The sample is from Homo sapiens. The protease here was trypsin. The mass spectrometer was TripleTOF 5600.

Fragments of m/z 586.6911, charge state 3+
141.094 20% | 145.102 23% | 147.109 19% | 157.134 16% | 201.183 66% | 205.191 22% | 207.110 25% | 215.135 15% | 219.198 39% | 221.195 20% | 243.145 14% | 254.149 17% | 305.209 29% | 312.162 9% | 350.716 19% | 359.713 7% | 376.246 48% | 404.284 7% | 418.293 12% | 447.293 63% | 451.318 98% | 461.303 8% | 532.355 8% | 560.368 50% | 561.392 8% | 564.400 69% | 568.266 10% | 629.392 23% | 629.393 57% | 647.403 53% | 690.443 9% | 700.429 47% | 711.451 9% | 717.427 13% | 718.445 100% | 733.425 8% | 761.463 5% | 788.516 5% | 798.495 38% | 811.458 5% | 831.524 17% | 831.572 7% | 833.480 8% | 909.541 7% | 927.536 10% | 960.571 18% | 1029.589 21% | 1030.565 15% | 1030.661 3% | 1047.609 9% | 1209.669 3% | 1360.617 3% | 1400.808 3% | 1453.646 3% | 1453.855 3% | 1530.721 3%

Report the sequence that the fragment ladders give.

At charge 3+, a precursor m/z of 586.6911 gives a neutral mass of 1757.051 Da.

y series read C-terminus first; origin at water plus a proton (19.018):
y1 451.318: +432.300 = K(+304.21)
y2 564.400: +113.082 = L/I
y4 798.495: +234.095 = a gap that could be A + Y, or F + S, or H + P
y5 927.536: +129.041 = E
Last y ion to whole peptide (MH+): 830.52 = a stretch that the mass alone does not identify

b series, read from the N-terminus, starting from a proton (1.007):
b1 376.246: +375.239 = A with the terminal +304.21
b2 447.293: +71.047 = A
b3 560.368: +113.075 = L/I
b4 647.403: +87.035 = S
b5 718.445: +71.042 = A
b6 831.524: +113.079 = L/I
b7 960.571: +129.047 = E
b8 1047.609: +87.038 = S
From the end of the b ladder to the whole peptide (MH+, less water): 692.44 = a stretch that the mass alone does not identify

b 1047.609 plus y 564.400 differs from the neutral mass plus two protons by 147.06 = F

Matched peptide: [+304.2054]-AALSALESFLK[+304.2054]. Calculated mass: 1757.055 Da. These steps cannot tell L from I.

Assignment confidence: almost certain, 99%
Fragment annotation: [(718.445, "b5"), (451.318, "y1"), (564.400, "y2"), (447.293, "b2"), (647.403, "b4"), (560.368, "b3"), (376.246, "b1"), (700.429, "b5-18"), (798.495, "y4"), (629.392, "b4-18"), (1029.589, "b8-18"), (960.571, "b7"), (831.524, "b6"), (927.536, "y5"), (1047.609, "b8"), (690.443, "a5"), (909.541, "y5-18")]